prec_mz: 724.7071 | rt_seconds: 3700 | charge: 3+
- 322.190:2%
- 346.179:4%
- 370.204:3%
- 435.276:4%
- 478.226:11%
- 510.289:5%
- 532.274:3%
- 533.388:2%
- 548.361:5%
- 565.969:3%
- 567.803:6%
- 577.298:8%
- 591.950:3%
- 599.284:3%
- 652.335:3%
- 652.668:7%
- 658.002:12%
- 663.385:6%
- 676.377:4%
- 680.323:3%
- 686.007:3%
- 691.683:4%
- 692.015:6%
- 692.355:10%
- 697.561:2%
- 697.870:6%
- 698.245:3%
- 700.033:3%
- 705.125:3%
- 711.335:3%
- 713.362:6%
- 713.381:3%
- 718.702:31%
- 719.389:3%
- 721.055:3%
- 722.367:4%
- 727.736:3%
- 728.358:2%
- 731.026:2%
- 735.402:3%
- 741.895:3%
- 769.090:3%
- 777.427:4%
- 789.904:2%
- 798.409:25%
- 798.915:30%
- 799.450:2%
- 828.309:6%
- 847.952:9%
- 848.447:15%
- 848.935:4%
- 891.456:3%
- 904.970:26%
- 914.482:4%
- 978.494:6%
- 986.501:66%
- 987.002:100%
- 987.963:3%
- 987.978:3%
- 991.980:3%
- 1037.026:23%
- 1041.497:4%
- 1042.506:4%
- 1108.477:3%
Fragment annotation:
322.190	y2 +FR
435.276	y3 +L
548.361	y4 +L
663.385	y5 +D
777.427	y6 +N
891.456	y7 +N
510.289	y8(2+) +K
567.803	y9(2+) +D
697.870	y11(2+) +FI
798.409	y13(2+) +NS
847.952	y14(2+) +V
904.970	y15(2+) +N
986.501	y16(2+) +Y
658.002	y16(3+)
1037.026	y17(2+) +T
691.683	y17(3+)
478.226	b4
577.298	b5 +V
789.904	y13-NH3(2+)
346.179	b3-H2O
718.702	precursor-H2O(3+)
692.015	y17(3+) iso1
692.355	y17(3+) iso2
798.915	y13(2+) iso1
848.447	y14(2+) iso1
987.002	y16(2+) iso1
Best candidate: VTYNVNSFIDKNNDLLFR - high, 99%
Modifications: none
Formula: C98H150N26O30
Calculated mass: 2171.1011 Da
Precursor mass error: -0.8 ppm
Matched intensity: 77%
Measured neutral mass: 2171.099 Da
Residues the ladder does not order: N6-S7, F8-I9, F17-R18

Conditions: Organism of origin: Bos taurus. Sample conditions: material: feces; setting: rewilded free-ranging herd, forest and coastal foraging; extract: microbial cell protein, in-gel tryptic digest. enzyme=trypsin. Spectra from timsTOF Pro.